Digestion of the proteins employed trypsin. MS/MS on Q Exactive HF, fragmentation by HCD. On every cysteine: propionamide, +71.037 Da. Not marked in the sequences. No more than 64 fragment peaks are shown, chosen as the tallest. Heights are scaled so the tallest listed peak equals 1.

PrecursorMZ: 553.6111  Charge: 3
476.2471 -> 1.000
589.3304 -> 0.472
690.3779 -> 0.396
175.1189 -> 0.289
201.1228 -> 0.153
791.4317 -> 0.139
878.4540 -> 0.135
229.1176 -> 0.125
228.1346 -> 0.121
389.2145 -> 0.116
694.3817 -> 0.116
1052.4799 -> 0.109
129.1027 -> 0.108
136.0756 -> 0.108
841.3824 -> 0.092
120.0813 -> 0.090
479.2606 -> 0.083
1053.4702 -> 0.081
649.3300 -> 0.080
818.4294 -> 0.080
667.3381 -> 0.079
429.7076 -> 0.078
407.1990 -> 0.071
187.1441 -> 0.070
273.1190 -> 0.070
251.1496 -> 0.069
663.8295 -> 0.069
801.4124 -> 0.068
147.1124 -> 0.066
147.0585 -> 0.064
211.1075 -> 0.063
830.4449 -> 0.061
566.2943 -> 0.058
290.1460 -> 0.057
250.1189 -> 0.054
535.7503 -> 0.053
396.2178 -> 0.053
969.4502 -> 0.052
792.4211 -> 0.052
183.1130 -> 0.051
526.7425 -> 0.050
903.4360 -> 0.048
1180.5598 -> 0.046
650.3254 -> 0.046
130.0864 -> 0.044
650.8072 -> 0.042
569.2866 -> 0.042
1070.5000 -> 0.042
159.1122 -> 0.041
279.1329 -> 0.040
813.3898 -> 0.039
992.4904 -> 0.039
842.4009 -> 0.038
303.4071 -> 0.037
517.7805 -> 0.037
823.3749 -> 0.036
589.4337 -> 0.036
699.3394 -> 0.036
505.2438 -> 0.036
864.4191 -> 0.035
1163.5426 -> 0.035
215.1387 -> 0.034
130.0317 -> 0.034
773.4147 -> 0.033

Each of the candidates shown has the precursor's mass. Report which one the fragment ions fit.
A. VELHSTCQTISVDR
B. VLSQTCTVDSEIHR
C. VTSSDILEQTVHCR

Selected: A, VELHSTCQTISVDR. Tally of matched b and y ions: 17 for A, 1 for B and 2 for C.

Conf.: very high, 99%
Labelled peaks: {"175.12": "y1", "290.15": "y2", "389.21": "y3", "476.25": "y4", "589.33": "y5", "690.38": "y6", "818.43": "y7", "992.49": "y8", "1180.56": "y10", "229.12": "b2", "479.26": "b4", "566.29": "b5", "667.34": "b6", "841.38": "b7", "969.45": "b8", "1070.50": "b9", "535.75": "b9++", "273.12": "y2-NH3", "801.41": "y7-NH3", "1163.54": "y10-NH3", "650.81": "y11-NH3++", "211.11": "b2-H2O", "649.33": "b6-H2O", "823.37": "b7-H2O", "1052.48": "b9-H2O", "1053.47": "b9-NH3", "526.74": "b9-H2O++", "201.12": "a2", "813.39": "a7", "187.14": "int TI-CO", "215.14": "int TI", "251.15": "int LH"}